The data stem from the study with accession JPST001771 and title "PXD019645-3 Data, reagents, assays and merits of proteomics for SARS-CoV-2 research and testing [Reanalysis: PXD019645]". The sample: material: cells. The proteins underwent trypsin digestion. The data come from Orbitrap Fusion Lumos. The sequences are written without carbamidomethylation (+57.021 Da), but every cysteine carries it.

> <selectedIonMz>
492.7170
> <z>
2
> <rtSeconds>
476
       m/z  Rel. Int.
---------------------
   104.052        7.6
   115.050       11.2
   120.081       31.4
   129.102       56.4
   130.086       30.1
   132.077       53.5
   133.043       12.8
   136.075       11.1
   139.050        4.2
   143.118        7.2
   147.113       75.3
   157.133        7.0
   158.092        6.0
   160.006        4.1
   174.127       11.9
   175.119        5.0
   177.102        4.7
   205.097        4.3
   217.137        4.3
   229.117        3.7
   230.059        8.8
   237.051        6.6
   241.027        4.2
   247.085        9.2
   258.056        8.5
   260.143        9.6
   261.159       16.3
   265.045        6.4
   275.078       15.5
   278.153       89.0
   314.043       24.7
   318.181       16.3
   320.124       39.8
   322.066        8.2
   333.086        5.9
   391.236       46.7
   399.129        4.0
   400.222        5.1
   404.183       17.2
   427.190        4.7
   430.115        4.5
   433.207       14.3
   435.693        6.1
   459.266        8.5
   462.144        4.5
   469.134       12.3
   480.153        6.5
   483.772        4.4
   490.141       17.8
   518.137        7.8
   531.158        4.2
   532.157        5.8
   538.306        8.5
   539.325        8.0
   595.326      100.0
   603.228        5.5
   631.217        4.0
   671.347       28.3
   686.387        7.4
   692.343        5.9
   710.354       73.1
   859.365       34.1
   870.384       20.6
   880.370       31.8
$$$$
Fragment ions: 147.113 (y1), 278.153 (y2), 391.236 (y3), 538.306 (y4), 595.326 (y5), 710.354 (y6), 870.384 (y7), 435.693 (y7(2+)), 275.078 (b2), 129.102 (y1-H2O), 130.086 (y1-NH3), 260.143 (y2-H2O), 692.343 (y6-H2O), 258.056 (b2-NH3), 247.085 (a2), 177.102 (internal GF-CO), 205.097 (internal GF), 261.159 (internal FL), 318.181 (internal GFL), 320.124 (internal DGF), 333.086 (internal CDG), 433.207 (internal DGFL), 480.153 (internal CDGF), 104.052 (immonium M), 120.081 (immonium F), 133.043 (immonium C(cam))
Peptide: NCDGFLMK
Estimated confidence: near certain, 99%
Modifications: only the fixed ones
Elemental formula: C41H65N11O13S2
Theoretical neutral mass: 983.4205 Da
Intensity explained: 64%
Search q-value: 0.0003
Precursor neutral mass: 983.419 Da